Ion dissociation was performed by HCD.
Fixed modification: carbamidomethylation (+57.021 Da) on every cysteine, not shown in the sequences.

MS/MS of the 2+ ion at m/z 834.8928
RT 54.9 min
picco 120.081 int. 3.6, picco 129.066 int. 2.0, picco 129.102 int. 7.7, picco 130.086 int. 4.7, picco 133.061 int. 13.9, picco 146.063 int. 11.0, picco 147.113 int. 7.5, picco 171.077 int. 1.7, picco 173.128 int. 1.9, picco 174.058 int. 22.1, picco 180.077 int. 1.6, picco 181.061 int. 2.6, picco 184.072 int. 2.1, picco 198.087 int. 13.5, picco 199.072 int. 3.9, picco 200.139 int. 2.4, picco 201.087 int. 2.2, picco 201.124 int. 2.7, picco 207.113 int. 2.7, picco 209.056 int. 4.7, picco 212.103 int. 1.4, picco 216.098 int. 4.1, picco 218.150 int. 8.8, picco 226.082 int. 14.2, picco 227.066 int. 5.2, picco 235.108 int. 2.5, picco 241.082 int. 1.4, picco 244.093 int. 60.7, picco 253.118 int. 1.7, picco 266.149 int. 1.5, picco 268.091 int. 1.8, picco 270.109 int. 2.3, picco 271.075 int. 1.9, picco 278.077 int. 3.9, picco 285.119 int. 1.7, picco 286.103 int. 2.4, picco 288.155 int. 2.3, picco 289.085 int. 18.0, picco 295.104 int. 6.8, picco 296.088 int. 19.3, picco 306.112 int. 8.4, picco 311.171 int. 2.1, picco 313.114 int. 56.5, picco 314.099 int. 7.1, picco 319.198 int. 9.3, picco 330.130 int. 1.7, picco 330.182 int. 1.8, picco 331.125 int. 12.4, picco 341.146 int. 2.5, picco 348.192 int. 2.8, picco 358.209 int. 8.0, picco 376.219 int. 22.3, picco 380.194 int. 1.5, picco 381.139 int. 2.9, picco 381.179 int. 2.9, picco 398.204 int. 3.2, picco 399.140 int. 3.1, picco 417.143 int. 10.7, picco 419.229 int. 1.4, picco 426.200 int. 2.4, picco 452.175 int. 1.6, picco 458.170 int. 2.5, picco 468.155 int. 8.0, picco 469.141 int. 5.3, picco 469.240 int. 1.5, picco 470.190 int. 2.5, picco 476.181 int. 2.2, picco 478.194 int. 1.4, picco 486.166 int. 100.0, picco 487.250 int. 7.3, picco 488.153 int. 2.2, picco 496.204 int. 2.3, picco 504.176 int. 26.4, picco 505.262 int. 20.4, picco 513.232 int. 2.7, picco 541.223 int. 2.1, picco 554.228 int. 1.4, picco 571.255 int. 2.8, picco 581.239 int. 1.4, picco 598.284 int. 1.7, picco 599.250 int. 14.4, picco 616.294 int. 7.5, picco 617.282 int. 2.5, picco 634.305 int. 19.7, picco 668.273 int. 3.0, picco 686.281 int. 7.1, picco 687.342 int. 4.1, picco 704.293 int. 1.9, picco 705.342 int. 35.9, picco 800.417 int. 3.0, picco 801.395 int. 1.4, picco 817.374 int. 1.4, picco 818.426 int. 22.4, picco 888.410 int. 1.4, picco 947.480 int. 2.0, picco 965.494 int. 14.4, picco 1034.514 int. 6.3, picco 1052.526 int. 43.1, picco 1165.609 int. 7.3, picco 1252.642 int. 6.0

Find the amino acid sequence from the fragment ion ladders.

For precursor m/z 834.8928 and charge 2+: neutral mass 1667.771 Da.

Reading from the C-terminal end, the y series starts at water plus a proton (19.018):
y1 147.113: +128.095 = K
y2 218.150: +71.037 = A
y3 319.198: +101.048 = T
y4 376.219: +57.021 = G
y5 505.262: +129.043 = E
y6 634.305: +129.043 = E
y7 705.342: +71.037 = A
y8 818.426: +113.084 = L/I
y9 965.494: +147.068 = F
y10 1052.526: +87.032 = S
y11 1165.609: +113.083 = L/I
y12 1252.642: +87.033 = S
Going from the last y ion to the whole peptide (MH+): 416.14 = a gap of unknown composition

For the b series, read from the N-terminus and start from a proton (1.007):
b1 174.058: +173.051 = M with the terminal +42.01
b2 289.085: +115.027 = D
b3 417.143: +128.058 = Q
b4 504.176: +87.033 = S
b6 704.293: +200.117 = a mass that would fit L/I + S, or T + V

This spectrum was matched to [Acetyl]-MDQSISFLAEEGTAK, which has a computed mass of 1667.771 Da. The ladders do not distinguish L from I.

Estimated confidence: secure
Identified fragments: 147.113 = y1, 218.150 = y2, 319.198 = y3, 376.219 = y4, 505.262 = y5, 634.305 = y6, 705.342 = y7, 818.426 = y8, 965.494 = y9, 1052.526 = y10, 1165.609 = y11, 1252.642 = y12, 174.058 = b1, 289.085 = b2, 417.143 = b3, 504.176 = b4, 704.293 = b6, 129.102 = y1-H2O, 130.086 = y1-NH3, 200.139 = y2-H2O, 201.124 = y2-NH3, 358.209 = y4-H2O, 487.250 = y5-H2O, 616.294 = y6-H2O, 617.282 = y6-NH3, 800.417 = y8-H2O, 801.395 = y8-NH3, 947.480 = y9-H2O, 1034.514 = y10-H2O, 271.075 = b2-H2O, 486.166 = b4-H2O, 599.250 = b5-H2O, 686.281 = b6-H2O, 146.063 = a1, 476.181 = a4, 198.087 = internal-QS-H2O, 201.087 = internal-AE, 207.113 = internal-SF-CO, 216.098 = internal-QS, 235.108 = internal-SF, 244.093 = internal-DQ, 288.155 = internal-SIS, 313.114 = internal-DQS-H2O, 330.130 = internal-AEE, 330.182 = internal-ISF-H2O, 331.125 = internal-DQS, 348.192 = internal-ISF, 419.229 = internal-SFLA, 120.081 = imm F